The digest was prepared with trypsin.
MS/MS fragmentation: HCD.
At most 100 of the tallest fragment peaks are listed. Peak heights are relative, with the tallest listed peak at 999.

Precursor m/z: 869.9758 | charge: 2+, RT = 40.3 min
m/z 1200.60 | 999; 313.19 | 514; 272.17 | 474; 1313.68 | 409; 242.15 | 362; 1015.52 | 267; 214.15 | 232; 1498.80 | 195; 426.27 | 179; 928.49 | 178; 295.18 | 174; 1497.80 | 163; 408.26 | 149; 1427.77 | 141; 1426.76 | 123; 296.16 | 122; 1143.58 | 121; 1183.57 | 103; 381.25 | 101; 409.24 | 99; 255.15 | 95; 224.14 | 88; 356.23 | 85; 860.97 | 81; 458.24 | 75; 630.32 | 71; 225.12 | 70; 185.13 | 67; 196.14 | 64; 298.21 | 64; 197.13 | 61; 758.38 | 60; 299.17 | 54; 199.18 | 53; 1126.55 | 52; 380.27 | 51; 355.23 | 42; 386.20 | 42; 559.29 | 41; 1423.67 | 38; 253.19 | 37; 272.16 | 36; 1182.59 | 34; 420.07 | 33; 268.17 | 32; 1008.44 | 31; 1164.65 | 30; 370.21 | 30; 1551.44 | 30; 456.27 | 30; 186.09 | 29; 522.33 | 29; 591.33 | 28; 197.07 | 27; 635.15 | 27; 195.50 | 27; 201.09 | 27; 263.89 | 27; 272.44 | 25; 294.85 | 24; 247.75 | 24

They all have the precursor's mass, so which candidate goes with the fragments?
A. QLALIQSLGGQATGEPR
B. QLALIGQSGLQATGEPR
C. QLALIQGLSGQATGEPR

B, which is QLALIGQSGLQATGEPR. Matched b and y ions by option: 12 for A, 15 for B and 13 for C.

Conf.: confident
Explained peaks:
185.13,int LA
186.09,int GQ
214.15,a2+
224.14,b2-H2O+
225.12,b2-NH3+
242.15,b2+
255.15,y2-NH3+
272.17,y2+
295.18,b3-H2O+
296.16,b3-NH3+
298.21,int LAL
299.17,int IGQ
313.19,b3+
355.23,int ALIG
386.20,int IGQS
408.26,b4-H2O+
409.24,b4-NH3+
426.27,b4+
458.24,y4+
522.33,b5-NH3+
559.29,y5+
630.32,y6+
758.38,y7+
860.97,precursor-H2O++
928.49,y9+
1015.52,y10+
1126.55,y11-NH3+
1143.58,y11+
1182.59,y12-H2O+
1183.57,y12-NH3+
1200.60,y12+
1313.68,y13+
1426.76,y14+
1427.77,y14+ isotope
1497.80,y15+
1498.80,y15+ isotope